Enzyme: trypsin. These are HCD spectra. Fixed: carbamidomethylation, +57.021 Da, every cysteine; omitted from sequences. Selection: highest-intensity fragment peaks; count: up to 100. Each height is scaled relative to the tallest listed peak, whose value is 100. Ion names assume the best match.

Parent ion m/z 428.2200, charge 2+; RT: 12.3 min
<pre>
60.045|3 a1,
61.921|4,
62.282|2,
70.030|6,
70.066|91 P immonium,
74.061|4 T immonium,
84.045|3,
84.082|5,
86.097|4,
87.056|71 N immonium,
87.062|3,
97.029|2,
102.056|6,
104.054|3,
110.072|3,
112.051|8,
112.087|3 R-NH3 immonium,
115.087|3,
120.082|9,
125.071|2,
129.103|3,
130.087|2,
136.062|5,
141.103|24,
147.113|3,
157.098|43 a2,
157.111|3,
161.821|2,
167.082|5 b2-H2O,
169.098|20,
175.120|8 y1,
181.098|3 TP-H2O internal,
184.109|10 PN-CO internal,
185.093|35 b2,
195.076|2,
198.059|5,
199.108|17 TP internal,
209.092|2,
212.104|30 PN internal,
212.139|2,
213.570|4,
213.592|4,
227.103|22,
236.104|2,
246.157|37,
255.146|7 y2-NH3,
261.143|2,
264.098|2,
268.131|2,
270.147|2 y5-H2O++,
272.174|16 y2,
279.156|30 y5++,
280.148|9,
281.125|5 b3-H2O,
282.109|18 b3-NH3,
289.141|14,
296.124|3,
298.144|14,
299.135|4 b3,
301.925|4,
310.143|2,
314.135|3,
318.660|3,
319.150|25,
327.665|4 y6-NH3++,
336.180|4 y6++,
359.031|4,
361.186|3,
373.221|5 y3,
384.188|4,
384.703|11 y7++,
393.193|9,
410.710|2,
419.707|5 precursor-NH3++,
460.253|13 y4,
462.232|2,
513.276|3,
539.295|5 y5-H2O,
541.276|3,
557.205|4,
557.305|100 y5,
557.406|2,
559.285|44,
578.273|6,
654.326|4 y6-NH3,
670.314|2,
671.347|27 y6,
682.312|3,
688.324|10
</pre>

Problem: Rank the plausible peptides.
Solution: SPNPSTPR (confidence 99%)

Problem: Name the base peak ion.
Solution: You are looking at y5 at m/z 557.305, which corresponds to the last 5 residues (PSTPR), charge 1+.

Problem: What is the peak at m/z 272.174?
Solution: m/z 272.174 = y2; the last 2 residues (PR), charge 1+.